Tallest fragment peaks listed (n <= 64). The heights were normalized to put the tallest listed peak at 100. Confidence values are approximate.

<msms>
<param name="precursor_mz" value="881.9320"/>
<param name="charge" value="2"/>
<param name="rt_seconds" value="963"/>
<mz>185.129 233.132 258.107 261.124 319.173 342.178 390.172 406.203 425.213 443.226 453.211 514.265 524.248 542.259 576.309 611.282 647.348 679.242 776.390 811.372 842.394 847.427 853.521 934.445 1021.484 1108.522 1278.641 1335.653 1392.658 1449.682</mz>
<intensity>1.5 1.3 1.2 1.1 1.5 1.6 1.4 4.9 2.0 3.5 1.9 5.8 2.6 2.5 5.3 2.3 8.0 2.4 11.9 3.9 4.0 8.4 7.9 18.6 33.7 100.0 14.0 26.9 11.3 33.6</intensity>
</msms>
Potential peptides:
#1 IAEGGGGISSSAEAGISSGR (prob. 99%)
Monoisotopic mass: 1761.8493 Da | Matched intensity: 90% | Bond coverage: 15 of 19 | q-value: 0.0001 | Protein match: proline dehydrogenase (CHLRE_16g648350v5, A0A2K3CSN7) | Location: 536-555 | Precursor neutral mass: 1761.849 Da
Annotation:
m/z 319.173: y3
m/z 406.203: y4
m/z 576.309: y6
m/z 647.348: y7
m/z 776.390: y8
m/z 847.427: y9
m/z 934.445: y10
m/z 1021.484: y11
m/z 1108.522: y12
m/z 1278.641: y14
m/z 1335.653: y15
m/z 1392.658: y16
m/z 1449.682: y17
m/z 185.129: b2
m/z 542.259: b7
m/z 524.248: b7-H2O
m/z 514.265: a7
m/z 258.107: int. AEG

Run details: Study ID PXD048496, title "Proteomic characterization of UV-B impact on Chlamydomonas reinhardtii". The origin of the sample is Chlamydomonas reinhardtii. The sample: material: cells, membrane-enriched pellet; treatment: UV-B; time: 16 h; medium: High Salt Medium. Cleaved with trypsin. Instrument used: Q Exactive HF.